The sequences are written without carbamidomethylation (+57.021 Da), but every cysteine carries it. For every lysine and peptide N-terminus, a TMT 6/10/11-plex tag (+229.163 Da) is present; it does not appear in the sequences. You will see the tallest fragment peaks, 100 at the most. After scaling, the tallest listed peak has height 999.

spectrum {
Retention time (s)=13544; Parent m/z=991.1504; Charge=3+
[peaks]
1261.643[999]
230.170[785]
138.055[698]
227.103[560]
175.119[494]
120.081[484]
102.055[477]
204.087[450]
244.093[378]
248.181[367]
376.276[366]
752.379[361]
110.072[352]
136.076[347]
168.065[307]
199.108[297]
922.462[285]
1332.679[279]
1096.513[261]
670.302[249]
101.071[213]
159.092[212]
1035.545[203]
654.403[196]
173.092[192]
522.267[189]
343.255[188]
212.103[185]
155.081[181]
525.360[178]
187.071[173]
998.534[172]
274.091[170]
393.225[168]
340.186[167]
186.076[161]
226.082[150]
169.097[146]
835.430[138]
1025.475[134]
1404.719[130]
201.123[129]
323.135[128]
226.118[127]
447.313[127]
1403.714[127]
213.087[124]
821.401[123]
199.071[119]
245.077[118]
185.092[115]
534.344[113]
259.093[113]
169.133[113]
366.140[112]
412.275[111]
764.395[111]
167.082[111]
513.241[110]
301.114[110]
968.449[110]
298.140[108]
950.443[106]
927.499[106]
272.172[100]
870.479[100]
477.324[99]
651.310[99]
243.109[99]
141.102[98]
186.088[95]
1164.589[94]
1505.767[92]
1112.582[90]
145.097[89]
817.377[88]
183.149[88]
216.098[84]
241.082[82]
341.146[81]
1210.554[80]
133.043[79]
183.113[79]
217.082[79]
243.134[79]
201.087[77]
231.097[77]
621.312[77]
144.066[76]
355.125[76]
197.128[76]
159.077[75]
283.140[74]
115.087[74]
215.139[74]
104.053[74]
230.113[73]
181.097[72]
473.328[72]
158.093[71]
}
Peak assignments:
102.055: imm E
120.081: imm F
158.093: y1-NH3
175.119: y1
212.103: int. GAT-H2O
230.113: int. GAT
230.170: cleaved tag
243.109: int. GAN
298.140: int. APE
301.114: int. NEG
340.186: int. PEL
343.255: b1
393.225: y3
412.275: b2-H3PO4
522.267: y4
525.360: b3-H3PO4
651.310: y5
654.403: b4-H3PO4
752.379: b4
764.395: y6
821.401: b5-H2O
835.430: y7
870.479: b6-H3PO4
922.462: y8
927.499: b7-H3PO4
950.443: b6-H2O
968.449: b6
998.534: b8-H3PO4
1025.475: b7
1035.545: y9
1096.513: b8
1112.582: b9-H3PO4
1164.589: y10
1210.554: b9
1261.643: y11
1332.679: y12
1403.714: y13
1404.719: y13 isotope
Call: LS(ph)LESEGANEGATAAPELSALEEAFR, probability 99%
Matched intensity: 45%; Bonds covered: 18 of 25; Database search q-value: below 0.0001; Protein: Tubulin polymerization-promoting protein (Tppp, Q7TQD2); Organism: Mus musculus; Precursor neutral mass: 2970.429 Da

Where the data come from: Organism(s): Mus musculus. Conditions of this sample: method: TMT labelled, phosphopeptide enrichment, LC-MS/MS. The digesting enzyme was trypsin. Tandem mass spectra were obtained by HCD.